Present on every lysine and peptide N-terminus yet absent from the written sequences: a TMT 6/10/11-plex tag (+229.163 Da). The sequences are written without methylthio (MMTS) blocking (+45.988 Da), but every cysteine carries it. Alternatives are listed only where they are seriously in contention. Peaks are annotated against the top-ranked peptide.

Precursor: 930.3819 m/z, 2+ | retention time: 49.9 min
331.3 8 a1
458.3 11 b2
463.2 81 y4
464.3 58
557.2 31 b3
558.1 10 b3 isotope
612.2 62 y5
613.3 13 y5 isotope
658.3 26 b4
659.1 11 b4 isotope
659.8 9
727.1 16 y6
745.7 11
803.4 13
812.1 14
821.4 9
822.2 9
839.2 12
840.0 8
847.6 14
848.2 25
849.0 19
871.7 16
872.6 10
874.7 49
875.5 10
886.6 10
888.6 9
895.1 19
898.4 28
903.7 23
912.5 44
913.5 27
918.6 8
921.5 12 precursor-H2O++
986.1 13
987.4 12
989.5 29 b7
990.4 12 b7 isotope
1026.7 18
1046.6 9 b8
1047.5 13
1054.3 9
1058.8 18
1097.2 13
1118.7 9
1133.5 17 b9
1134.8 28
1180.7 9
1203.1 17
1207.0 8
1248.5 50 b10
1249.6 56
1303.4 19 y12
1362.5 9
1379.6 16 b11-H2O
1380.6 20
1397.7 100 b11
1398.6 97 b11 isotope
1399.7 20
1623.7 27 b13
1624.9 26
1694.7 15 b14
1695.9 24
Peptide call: EVVTSEDGSDCPEAM[Oxidation] 99%
Formula: C70[13C]4H119N16[15N]O32S3
Calculated mass: 1858.7474 Da
Explained intensity: 46%
Cleavages seen: 10 of 14
Protein match: Fibrinogen alpha chain (FGA, P02671)
Position in protein: 481-495
Residues whose order the peaks leave open: E1-V2, S5-D7, P12-E13

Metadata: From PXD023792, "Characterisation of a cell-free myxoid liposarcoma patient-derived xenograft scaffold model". Taxon: Homo sapiens. Experimental condition: material: decellularised tumour scaffold; clinical group: myxoid liposarcoma. The peptides come from proteins digested with trypsin. MS instrument: Orbitrap Fusion | fragmentation: CID. MS2 resolution: low (0.5 m/z tolerance).